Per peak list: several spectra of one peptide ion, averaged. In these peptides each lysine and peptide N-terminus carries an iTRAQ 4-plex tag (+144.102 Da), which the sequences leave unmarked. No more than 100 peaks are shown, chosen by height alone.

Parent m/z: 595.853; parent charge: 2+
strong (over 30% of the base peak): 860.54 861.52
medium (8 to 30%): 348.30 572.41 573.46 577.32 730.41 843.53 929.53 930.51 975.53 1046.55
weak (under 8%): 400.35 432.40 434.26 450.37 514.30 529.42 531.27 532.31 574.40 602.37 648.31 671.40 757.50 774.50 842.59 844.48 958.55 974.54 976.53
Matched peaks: 348.30 y2, 860.54 y7, 975.53 y8, 531.27 b4, 602.37 b5, 730.41 b6, 843.53 b7, 572.41 y4-NH3, 842.59 y7-H2O, 958.55 y8-NH3, 400.35 b3-H2O, 514.30 b4-NH3, 532.31 b4 isotope, 844.48 b7 isotope, 861.52 y7 isotope, 976.53 y8 isotope
Best match: AN[+0.9840]SLAQLGK - almost certain, 99%
PTMs: deamidation on N2
Molecular formula: C46[13C]6H91N13[15N]2O16
Order not shown by the fragments: S3-L4, G8-K9

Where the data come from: Sample origin: Arabidopsis thaliana. Fragmentation = CID. Fragment masses are of low resolution, good to about 0.5 m/z.